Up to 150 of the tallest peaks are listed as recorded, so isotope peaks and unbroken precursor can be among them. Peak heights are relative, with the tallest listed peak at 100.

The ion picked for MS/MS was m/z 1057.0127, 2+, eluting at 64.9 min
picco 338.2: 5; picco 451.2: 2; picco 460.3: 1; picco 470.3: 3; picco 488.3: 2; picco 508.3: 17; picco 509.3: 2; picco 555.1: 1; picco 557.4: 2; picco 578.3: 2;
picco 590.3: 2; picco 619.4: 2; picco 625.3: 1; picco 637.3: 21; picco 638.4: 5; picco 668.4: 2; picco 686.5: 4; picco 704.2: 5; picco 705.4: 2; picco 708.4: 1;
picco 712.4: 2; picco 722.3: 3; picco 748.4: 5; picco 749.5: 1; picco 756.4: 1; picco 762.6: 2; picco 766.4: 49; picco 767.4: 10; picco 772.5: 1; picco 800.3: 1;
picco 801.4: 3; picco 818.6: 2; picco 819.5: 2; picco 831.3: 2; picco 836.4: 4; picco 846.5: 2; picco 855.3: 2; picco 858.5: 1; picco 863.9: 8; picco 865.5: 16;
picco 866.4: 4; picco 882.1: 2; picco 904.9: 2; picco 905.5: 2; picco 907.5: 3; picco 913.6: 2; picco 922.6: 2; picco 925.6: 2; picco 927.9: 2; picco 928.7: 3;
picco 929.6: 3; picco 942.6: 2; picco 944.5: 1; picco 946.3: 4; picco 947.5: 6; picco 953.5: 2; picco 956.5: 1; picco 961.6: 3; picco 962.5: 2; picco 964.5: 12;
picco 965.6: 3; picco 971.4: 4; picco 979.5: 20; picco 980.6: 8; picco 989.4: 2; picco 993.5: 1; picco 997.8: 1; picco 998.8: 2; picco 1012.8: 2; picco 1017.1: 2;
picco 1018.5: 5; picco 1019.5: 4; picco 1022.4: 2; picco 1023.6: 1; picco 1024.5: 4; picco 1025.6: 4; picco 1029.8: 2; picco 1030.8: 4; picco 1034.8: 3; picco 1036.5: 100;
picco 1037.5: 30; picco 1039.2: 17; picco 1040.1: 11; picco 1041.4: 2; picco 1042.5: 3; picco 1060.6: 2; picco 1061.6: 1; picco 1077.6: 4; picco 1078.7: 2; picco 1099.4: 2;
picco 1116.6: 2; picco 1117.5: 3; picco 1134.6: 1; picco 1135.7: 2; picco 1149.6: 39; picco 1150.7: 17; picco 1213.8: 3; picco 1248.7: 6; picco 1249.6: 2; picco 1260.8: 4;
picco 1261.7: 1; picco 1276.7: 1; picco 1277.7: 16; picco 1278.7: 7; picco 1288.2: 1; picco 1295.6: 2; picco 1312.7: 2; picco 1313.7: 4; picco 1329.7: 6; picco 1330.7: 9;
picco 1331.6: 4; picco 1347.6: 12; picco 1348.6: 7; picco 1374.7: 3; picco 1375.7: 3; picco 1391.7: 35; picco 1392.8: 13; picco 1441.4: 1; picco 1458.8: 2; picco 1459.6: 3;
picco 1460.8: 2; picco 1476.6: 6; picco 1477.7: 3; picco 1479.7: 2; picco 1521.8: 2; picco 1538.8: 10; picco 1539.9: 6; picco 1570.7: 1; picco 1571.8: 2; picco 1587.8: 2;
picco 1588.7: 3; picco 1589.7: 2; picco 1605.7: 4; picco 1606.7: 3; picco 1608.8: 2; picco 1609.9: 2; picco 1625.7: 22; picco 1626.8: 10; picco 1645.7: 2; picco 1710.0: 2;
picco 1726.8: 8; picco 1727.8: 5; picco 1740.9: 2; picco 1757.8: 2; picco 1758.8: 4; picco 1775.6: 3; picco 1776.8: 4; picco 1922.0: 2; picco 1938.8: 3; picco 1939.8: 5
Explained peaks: 338.2: y2, 508.3: y4, 637.3: y5, 766.4: y6, 865.5: y7, 979.5: y8, 1036.5: y9, 1149.6: y10, 1277.7: y11, 1391.7: y12, 1538.8: y13, 1625.7: y14, 1726.8: y15, 863.9: y15 2+, 488.3: b5, 722.3: b7, 836.4: b8, 964.5: b9, 1077.6: b10, 1248.7: b12, 1347.6: b13, 1476.6: b14, 1605.7: b15, 1938.8: b18, 748.4: y6-H2O, 1018.5: y9-H2O, 1374.7: y12-NH3, 1521.8: y13-NH3, 470.3: b5-H2O, 819.5: b8-NH3, 946.3: b9-H2O, 947.5: b9-NH3, 1060.6: b10-NH3, 1117.5: b11-NH3, 1329.7: b13-H2O, 1330.7: b13-NH3, 1459.6: b14-NH3, 1588.7: b15-NH3, 1757.8: b17-H2O, 1758.8: b17-NH3, 509.3: y4 M+1, 638.4: y5 M+1, 749.5: y6-H2O M+1, 767.4: y6 M+1, 866.4: y7 M+1, 965.6: b9 M+1, 980.6: y8 M+1, 1037.5: y9 M+1, 1061.6: b10-NH3 M+1, 1078.7: b10 M+1, 1150.7: y10 M+1, 1249.6: b12 M+1, 1278.7: y11 M+1, 1331.6: b13-NH3 M+1, 1348.6: b13 M+1, 1392.8: y12 M+1, 1460.8: b14-NH3 M+1, 1477.7: b14 M+1, 1539.9: y13 M+1, 1589.7: b15-NH3 M+1, 1606.7: b15 M+1, 1626.8: y14 M+1, 1727.8: y15 M+1
Leading candidate: ATDVTSFNQLGNVEEGLYR
ID confidence: 0.99
Calculated monoisotopic mass: 2112.0124 Da
Precursor mass error: -0.7 ppm
Explained intensity: 75%
Backbone bonds with an ion: 14 of 18
Neutral mass: 2112.011 Da
Order taken from the database: A1-V4, G16-L17

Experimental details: The peptides come from proteins digested with trypsin. Acquired on LTQ Orbitrap Velos with CID. Fragment tolerance: 0.5 m/z.